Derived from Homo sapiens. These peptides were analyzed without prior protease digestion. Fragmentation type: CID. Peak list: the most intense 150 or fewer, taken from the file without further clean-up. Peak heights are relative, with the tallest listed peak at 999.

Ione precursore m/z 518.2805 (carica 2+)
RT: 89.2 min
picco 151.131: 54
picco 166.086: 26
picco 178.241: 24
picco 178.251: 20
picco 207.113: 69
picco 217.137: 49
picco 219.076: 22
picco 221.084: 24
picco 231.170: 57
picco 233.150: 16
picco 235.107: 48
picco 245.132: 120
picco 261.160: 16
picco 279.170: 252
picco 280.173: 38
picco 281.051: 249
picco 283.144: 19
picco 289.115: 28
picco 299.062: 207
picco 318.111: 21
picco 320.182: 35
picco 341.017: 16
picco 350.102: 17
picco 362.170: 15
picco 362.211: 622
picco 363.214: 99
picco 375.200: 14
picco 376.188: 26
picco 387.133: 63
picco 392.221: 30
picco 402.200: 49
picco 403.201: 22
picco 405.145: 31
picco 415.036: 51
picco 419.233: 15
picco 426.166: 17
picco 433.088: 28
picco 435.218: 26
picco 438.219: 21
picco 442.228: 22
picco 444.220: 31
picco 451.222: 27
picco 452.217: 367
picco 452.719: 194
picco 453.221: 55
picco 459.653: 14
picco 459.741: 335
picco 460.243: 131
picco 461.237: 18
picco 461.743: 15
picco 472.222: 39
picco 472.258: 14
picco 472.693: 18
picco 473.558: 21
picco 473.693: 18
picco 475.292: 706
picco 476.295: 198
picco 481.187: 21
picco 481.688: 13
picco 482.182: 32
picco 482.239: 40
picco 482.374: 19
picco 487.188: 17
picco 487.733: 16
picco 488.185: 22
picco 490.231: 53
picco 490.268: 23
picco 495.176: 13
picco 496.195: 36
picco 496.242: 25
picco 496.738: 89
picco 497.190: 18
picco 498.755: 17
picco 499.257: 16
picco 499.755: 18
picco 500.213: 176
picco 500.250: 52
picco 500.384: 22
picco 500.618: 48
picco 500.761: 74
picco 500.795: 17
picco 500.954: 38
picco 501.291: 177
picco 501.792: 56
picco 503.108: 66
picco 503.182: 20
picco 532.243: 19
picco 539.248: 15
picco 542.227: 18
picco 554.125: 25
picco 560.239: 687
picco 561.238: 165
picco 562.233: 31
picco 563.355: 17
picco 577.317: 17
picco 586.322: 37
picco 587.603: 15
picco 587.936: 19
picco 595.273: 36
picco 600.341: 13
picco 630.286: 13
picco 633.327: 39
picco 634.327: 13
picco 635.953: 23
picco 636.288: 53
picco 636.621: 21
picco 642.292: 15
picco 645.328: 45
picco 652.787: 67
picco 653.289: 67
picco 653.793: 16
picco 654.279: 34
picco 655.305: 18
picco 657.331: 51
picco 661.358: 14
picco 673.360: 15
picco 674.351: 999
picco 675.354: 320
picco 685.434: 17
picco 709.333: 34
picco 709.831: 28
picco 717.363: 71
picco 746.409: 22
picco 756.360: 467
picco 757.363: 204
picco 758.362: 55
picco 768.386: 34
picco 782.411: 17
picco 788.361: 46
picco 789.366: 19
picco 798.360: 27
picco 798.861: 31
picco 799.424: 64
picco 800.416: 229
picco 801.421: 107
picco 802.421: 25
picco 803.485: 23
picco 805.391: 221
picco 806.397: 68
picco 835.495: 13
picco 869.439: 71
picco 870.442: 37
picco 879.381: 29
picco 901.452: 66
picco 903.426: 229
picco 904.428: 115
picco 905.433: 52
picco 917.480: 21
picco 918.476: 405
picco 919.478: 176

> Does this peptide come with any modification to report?
No reportable modification.

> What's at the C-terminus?
Residue: valine (V).

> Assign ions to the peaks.
| m/z | ion |
|---|---|
| 231.170 | y2 |
| 362.211 | y3 |
| 475.292 | y4 |
| 261.160 | b2 |
| 376.188 | b3 |
| 490.231 | b4 |
| 674.351 | b6 |
| 805.391 | b7 |
| 918.476 | b8 |
| 472.222 | b4-H2O |
| 788.361 | b7-NH3 |
| 901.452 | b8-NH3 |
| 363.214 | y3+i |
| 476.295 | y4+i |
| 675.354 | b6+i |
| 789.366 | b7-NH3+i |
| 806.397 | b7+i |
| 919.478 | b8+i |

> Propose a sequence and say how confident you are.
FLDNAIMIV (confidence 90%); FKPSDVMLV (confidence 10%)
Different peptides fit this precursor.
Another precursor seems to contribute: SM(ox)DPLPVFL, charge 2, m/z 517.77; its peaks: y2 279.170, b3 350.102, b5 560.239, b7 756.360, b8 903.426